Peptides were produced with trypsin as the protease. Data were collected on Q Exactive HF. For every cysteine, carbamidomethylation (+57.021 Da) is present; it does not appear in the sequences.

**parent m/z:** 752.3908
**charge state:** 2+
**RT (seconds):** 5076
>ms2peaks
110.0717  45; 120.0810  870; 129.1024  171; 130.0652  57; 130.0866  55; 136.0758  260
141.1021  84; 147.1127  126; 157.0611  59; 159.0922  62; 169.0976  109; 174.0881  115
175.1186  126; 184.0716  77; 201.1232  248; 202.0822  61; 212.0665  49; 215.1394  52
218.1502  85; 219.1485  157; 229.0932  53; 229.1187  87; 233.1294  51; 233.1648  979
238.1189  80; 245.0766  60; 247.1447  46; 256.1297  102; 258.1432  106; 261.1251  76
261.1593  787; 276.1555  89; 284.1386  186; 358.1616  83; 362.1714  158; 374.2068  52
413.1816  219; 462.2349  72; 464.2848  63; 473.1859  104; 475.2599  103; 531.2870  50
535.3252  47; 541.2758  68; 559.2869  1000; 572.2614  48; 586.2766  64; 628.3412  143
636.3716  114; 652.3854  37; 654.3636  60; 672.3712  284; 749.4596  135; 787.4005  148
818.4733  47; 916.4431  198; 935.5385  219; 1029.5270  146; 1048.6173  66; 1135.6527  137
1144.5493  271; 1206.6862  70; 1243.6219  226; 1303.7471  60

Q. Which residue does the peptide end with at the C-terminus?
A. That is lysine (K).

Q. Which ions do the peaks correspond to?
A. 147.1127: y1 | 276.1555: y2 | 462.2349: y3 | 559.2869: y4 | 672.3712: y5 | 787.4005: y6 | 916.4431: y7 | 1029.5270: y8 | 1144.5493: y9 | 1243.6219: y10 | 261.1593: b2 | 475.2599: b4 | 129.1024: y1-H2O | 130.0866: y1-NH3 | 258.1432: y2-H2O | 541.2758: y4-H2O | 654.3636: y5-H2O | 233.1648: a2 | 201.1232: DI-CO internal | 219.1485: FV-CO internal | 229.1187: DI internal | 245.0766: ED internal | 247.1447: FV internal | 284.1386: PW internal | 358.1616: DIE internal | 362.1714: FVD internal | 413.1816: PWE internal | 473.1859: DIED internal | 120.0810: F immonium | 159.0922: W immonium

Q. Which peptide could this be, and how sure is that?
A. IFVDIEDLPWEK 0.99

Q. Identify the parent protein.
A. Alpha-1,4 glucan phosphorylase (DPMN_089197, A0A9D4KVI1), residues 272 to 283; the same sequence is also encoded elsewhere (other genes: 1).

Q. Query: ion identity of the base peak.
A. That peak, m/z 559.2869, is y4: the last 4 residues (PWEK), charge 1+.